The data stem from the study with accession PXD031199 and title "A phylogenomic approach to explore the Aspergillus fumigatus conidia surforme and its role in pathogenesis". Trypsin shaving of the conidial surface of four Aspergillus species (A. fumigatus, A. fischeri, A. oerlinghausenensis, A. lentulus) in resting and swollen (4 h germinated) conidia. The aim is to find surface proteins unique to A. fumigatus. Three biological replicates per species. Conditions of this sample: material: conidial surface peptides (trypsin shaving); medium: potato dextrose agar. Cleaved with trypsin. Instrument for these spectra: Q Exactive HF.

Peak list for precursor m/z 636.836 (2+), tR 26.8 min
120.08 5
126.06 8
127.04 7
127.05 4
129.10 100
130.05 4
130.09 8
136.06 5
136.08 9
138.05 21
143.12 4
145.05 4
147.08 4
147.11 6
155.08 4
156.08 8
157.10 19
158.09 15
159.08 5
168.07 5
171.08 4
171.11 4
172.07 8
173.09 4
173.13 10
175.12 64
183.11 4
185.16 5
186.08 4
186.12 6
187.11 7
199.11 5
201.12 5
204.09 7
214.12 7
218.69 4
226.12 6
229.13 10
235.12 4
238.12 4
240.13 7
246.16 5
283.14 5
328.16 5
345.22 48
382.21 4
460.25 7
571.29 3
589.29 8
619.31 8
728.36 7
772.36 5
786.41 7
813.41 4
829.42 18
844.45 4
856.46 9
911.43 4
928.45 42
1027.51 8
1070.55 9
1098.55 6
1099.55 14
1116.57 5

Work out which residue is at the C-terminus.
R, that is, arginine.

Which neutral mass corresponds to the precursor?
It is 1271.657 Da, since (m/z − 1.00728) × 2 gives that value.

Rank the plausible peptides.
  GVGNVTREDVAR	99%

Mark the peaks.
129.10 is a_2, 143.12 is int. VA-CO, 157.10 is b_2, 158.09 is y_1-NH3, 171.11 is int. VA, 172.07 is int. GN, 173.13 is int. VT-CO, 175.12 is y_1, 183.11 is int. VT-H2O, 186.12 is a_3, 201.12 is int. VT, 214.12 is b_3, 229.13 is y_2-NH3, 246.16 is y_2, 328.16 is b_4, 345.22 is y_3, 460.25 is y_4, 571.29 is y_5-H2O, 589.29 is y_5, 728.36 is y_6-NH3, 829.42 is y_7-NH3, 928.45 is b_9, 1027.51 is b_10, 1070.55 is a_11, 1098.55 is b_11, 1099.55 is y_10-NH3, 1116.57 is y_10

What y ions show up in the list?
y1, y2, y3, y4, y5 and y10.

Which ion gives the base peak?
Peak m/z 129.10 -> a_2: the first 2 residues (GV), charge 1+, minus CO.

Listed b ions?
b2, b3, b4, b9, b10 and b11.

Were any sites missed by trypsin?
The peptide has 1, after R7.